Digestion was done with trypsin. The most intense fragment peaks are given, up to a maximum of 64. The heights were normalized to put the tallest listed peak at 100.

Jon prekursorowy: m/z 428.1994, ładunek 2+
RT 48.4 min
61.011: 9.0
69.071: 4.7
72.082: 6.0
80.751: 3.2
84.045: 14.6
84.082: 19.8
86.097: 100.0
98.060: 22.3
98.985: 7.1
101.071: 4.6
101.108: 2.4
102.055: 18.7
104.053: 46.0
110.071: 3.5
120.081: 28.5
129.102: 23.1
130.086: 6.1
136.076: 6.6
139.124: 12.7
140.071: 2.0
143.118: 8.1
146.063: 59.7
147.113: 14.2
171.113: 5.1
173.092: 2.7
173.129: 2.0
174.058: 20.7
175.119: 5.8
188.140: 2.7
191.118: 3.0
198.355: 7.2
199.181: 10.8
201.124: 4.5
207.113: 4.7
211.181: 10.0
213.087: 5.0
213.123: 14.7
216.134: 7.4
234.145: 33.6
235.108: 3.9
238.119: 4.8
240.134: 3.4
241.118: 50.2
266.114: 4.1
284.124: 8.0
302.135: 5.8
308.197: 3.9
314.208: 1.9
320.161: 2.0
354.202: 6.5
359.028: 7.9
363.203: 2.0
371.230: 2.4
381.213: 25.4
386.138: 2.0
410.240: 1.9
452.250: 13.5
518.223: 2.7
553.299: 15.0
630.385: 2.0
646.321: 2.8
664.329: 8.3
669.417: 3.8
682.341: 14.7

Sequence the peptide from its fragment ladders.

The precursor's neutral mass is 854.384 Da, given m/z 428.1994 and charge 2+.

y ladder, starting at 19.018 for water plus a proton, read from the C-terminus:
y1 147.113: +128.095 = K
y2 234.145: +87.032 = S
y3 381.213: +147.068 = F
y4 452.250: +71.037 = A
y5 553.299: +101.049 = T
y6 682.341: +129.042 = E
From the end of the y ladder to the whole peptide (MH+): 173.05 = M with the terminal +42.01

Matched to [Acetyl]-METAFSK, 854.384 Da calc.

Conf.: very high
Identified fragments: 146.06 [a1+] | 104.05 [immonium M] | 234.15 [y2+] | 120.08 [immonium F] | 381.21 [y3+] | 129.10 [y1-H2O+] | 174.06 [b1+] | 84.08 [immonium K-NH3] | 102.06 [immonium E] | 553.30 [y5+] | 682.34 [y6+] | 84.05 [immonium E-H2O] | 147.11 [y1+] | 452.25 [y4+] | 664.33 [y6-H2O+] | 284.12 [internal ETA-H2O] | 216.13 [y2-H2O+] | 130.09 [y1-NH3+] | 302.14 [internal ETA] | 101.11 [immonium K] | 363.20 [y3-H2O+] | 386.14 [b3-H2O+] | 320.16 [internal TAF]